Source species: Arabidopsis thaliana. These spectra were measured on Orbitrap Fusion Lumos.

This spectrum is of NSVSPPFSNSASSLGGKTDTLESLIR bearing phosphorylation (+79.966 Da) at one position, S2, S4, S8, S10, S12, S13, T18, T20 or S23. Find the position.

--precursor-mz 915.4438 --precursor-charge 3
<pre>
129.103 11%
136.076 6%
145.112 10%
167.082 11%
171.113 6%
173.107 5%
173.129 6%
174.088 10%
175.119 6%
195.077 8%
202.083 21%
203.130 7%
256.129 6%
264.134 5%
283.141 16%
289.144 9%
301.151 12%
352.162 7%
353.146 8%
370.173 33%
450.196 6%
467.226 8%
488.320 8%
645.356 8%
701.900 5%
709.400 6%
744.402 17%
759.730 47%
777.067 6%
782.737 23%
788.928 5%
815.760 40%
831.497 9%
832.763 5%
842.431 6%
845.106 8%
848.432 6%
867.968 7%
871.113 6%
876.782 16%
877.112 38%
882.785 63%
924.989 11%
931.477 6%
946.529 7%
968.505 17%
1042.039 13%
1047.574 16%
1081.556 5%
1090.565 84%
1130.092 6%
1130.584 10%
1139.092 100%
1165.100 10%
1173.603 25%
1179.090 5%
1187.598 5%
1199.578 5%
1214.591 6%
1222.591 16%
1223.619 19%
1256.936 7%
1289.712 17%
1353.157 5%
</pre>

Site = S4; peptide = NSVS[+79.9663]PPFSNSASSLGGKTDTLESLIR. b2 at 202.083, b3 at 301.151 and y23^2 at 1222.591 can be matched with the modification on S4, but not with it on S2. When tested against y19^2 at 968.505, y21^2 at 1090.565 and y22^2 at 1139.092, the placement at S4 holds and the placement at S8 does not. Fits S4, not S10: y19^2 at 968.505, y21^2 at 1090.565 and y22^2 at 1139.092.

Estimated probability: 0.99
Ion assignments:
171.113 internal LG
174.088 a2
175.119 y1
202.083 b2
283.141 b3-18
301.151 b3
370.173 b4-98
467.226 b5-98
488.320 y4
645.356 y12^2
701.900 y13^2
788.928 y15^2
831.497 y7
867.968 y17^2
882.785 parent-98^3
924.989 y18^2
946.529 y8
968.505 y19^2
1042.039 y20^2
1047.574 y9
1081.556 y21-18^2
1090.565 y21^2
1130.092 y22-18^2
1130.584 y22-17^2
1139.092 y22^2
1173.603 y23-98^2
1222.591 y23^2
1289.712 y12